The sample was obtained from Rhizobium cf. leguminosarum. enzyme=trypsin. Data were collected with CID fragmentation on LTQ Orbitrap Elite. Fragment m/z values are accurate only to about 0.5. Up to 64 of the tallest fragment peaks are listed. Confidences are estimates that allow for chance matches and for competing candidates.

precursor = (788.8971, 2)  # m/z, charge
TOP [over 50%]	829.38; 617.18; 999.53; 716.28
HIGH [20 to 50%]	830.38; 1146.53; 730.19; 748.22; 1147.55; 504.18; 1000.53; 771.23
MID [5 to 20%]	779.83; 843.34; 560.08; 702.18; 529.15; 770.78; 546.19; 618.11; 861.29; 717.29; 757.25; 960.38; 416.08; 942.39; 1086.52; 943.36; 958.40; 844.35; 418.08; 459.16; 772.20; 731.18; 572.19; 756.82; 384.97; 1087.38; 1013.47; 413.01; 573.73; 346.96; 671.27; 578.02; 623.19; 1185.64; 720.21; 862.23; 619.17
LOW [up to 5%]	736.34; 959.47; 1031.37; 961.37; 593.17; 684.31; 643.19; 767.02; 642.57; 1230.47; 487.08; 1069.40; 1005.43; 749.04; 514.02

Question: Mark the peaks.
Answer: 346.96 = y(3), 418.08 = y(4), 546.19 = y(5), 617.18 = y(6), 716.28 = y(7), 829.38 = y(8), 999.53 = y(10), 1146.53 = y(11), 573.73 = y(11)²⁺, 623.19 = y(12)²⁺, 578.02 = b(5), 748.22 = b(7), 861.29 = b(8), 960.38 = b(9), 1031.37 = b(10), 1230.47 = b(12), 529.15 = y(5)-NH3, 413.01 = b(4)-H2O, 560.08 = b(5)-H2O, 730.19 = b(7)-H2O, 843.34 = b(8)-H2O, 1013.47 = b(10)-H2O, 720.21 = a(7), 942.39 = y(9) or b(9)-H2O, 779.83 = parent-H2O²⁺, 618.11 = y(6) iso1, 717.29 = y(7) iso1, 731.18 = b(7)-H2O iso1, 749.04 = b(7) iso1, 830.38 = y(8) iso1, 844.35 = b(8)-H2O iso1, 862.23 = b(8) iso1, 961.37 = b(9) iso1, 1000.53 = y(10) iso1, 1147.55 = y(11) iso1

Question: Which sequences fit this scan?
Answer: ESDVM(ox)GIIVAQAAEK [0.99]

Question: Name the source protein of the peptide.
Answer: Co-chaperonin GroES (groES, A0A7Y2W5B8, Rhizobium laguerreae), residues 87 to 101.

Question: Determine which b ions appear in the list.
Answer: b5, b7, b8, b9, b10 and b12.

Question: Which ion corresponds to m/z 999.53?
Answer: It is y(10) at m/z 999.53: the last 10 residues (GIIVAQAAEK), charge 1+.